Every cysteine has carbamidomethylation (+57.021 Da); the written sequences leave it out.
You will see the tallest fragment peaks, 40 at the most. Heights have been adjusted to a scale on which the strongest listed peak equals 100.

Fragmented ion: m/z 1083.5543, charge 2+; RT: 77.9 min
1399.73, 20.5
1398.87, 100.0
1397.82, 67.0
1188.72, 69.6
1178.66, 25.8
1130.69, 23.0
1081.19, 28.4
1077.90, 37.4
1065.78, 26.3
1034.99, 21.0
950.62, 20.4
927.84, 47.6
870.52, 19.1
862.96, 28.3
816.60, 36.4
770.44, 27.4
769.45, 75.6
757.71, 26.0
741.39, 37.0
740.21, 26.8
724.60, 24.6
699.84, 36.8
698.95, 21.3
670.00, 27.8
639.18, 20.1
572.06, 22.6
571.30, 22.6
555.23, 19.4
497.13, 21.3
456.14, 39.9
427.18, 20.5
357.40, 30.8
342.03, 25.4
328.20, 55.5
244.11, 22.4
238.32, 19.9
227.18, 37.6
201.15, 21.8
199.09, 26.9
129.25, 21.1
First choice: VVDPETGAPLGPEEVGMIEVK 60%
Observed mass: 2165.094 Da
Matched peaks:
ion	m/z
y10	1130.69
y13	1397.82
y13²⁺	699.84
b2	199.09
b8	769.45
y1-H2O	129.25
a8	741.39
b8+i	770.44

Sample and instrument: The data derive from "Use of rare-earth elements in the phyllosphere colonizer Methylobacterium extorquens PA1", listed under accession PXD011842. Species of origin: Methylorubrum extorquens PA1. Sample details: strain: PA1; material: bacterial cells; setting: in planta (Arabidopsis thaliana phyllosphere). The digest was prepared with trypsin. Instrument: Orbitrap Fusion, HCD. Expect fragment mass errors of up to 0.5 m/z.